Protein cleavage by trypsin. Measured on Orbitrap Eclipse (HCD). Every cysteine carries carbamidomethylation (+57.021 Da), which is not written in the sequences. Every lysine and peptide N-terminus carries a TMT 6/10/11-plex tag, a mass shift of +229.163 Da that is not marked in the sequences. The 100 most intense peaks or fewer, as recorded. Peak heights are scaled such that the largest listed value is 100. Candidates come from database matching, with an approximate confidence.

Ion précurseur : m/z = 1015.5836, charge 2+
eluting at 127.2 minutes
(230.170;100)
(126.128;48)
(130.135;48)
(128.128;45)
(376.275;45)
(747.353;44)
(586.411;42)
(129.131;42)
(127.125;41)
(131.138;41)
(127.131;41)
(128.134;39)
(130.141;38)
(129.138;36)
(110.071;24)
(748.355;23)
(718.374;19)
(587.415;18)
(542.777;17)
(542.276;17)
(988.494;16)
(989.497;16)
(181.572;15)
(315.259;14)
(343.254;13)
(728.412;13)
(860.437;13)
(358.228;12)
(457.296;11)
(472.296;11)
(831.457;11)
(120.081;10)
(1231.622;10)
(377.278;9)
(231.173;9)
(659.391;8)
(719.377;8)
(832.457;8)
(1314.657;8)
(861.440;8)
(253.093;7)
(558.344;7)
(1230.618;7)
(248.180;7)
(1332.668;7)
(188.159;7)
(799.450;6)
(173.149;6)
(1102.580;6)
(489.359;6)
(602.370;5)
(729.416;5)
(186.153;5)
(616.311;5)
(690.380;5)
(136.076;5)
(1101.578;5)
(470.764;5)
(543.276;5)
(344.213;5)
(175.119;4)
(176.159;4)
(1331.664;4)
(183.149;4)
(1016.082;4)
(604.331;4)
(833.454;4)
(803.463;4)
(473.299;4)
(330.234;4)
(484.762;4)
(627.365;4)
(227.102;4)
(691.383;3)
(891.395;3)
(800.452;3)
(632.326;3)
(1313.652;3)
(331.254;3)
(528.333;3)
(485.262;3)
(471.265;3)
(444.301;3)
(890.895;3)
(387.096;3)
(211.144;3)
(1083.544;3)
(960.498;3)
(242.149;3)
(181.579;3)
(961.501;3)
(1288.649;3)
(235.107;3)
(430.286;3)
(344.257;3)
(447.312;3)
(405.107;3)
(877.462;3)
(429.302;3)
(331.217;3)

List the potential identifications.
IECDIQLETIPLK
How sure: very strong
Other contenders: none

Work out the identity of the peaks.
376.275 [y1+] | 489.359 [y2+] | 586.411 [y3+] | 343.254 [b1+] | 472.296 [b2+] | 632.326 [b3+] | 747.353 [b4+] | 860.437 [b5+] | 988.494 [b6+] | 1101.578 [b7+] | 1230.618 [b8+] | 1331.664 [b9+] | 1313.652 [b9-H2O+] | 315.259 [a1+] | 444.301 [a2+] | 604.331 [a3+] | 960.498 [a6+] | 387.096 [int. ECD-H2O] | 405.107 [int. ECD] | 230.170 [whole tag] | 126.128 [tag reporter] | 127.125 [tag reporter] | 127.131 [tag reporter] | 128.128 [tag reporter] | 128.134 [tag reporter] | 129.131 [tag reporter] | 129.138 [tag reporter] | 130.135 [tag reporter] | 130.141 [tag reporter] | 131.138 [tag reporter] | 231.173 [whole tag iso1] | 344.257 [b1+ iso1] | 377.278 [y1+ iso1] | 473.299 [b2+ iso1] | 587.415 [y3+ iso1] | 748.355 [b4+ iso1] | 861.440 [b5+ iso1] | 961.501 [a6+ iso1] | 989.497 [b6+ iso1] | 1102.580 [b7+ iso1] | 1231.622 [b8+ iso1] | 1332.668 [b9+ iso1]

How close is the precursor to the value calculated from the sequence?
Using the theoretical m/z of 1015.5840, one obtains an error of -0.4 ppm.

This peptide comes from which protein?
Vacuolar protein sorting 13D (Vps13d, B1ART2), residues 266 to 278.